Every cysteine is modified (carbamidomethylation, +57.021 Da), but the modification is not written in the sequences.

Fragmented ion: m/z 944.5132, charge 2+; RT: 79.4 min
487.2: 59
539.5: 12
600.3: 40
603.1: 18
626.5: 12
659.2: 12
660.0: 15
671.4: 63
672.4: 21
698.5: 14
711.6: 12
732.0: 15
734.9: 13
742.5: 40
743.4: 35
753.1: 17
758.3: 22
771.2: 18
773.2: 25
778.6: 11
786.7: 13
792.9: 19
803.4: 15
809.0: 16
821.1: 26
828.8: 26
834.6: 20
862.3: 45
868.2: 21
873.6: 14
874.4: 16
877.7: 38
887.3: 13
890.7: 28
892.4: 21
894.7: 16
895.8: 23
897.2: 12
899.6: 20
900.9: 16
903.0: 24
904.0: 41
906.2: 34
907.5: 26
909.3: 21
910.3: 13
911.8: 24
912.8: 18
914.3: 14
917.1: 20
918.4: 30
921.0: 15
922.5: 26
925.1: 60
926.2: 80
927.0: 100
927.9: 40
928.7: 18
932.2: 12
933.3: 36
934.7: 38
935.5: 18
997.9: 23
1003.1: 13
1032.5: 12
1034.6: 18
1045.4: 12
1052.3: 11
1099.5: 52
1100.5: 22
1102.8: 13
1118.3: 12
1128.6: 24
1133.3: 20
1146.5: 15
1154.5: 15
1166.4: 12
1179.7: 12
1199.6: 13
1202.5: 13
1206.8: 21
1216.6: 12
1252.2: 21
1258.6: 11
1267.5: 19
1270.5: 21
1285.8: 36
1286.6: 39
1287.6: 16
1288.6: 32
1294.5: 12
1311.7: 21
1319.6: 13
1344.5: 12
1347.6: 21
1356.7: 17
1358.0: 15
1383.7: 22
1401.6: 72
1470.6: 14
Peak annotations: 487.2: y4, 600.3: y5 +I, 671.4: y6 +A, 742.5: y7 +A, 1099.5: y10 +DEL, 1285.8: y12 +SV, 1356.7: y13 +A, 809.0: y15++ +M(+15.99)L, 1146.5: b11, 1288.6: b13 +AA, 1401.6: b14 +I, 771.2: b8-H2O, 1383.7: b14-H2O, 672.4: y6 isotope, 1100.5: y10 isotope
Likeliest peptide: GTLM(+15.99)LASVDELAAIQALR - confident, 99%
PTMs: oxidation on M4 | Chemical formula: C81H142N22O27S | Monoisotopic mass: 1887.0135 Da | Backbone bonds with an ion: 8 of 17 | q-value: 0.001

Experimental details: enzyme=trypsin. Fragmentation was carried out by CID. Fragments were measured at unit resolution, so match them within 0.5 m/z.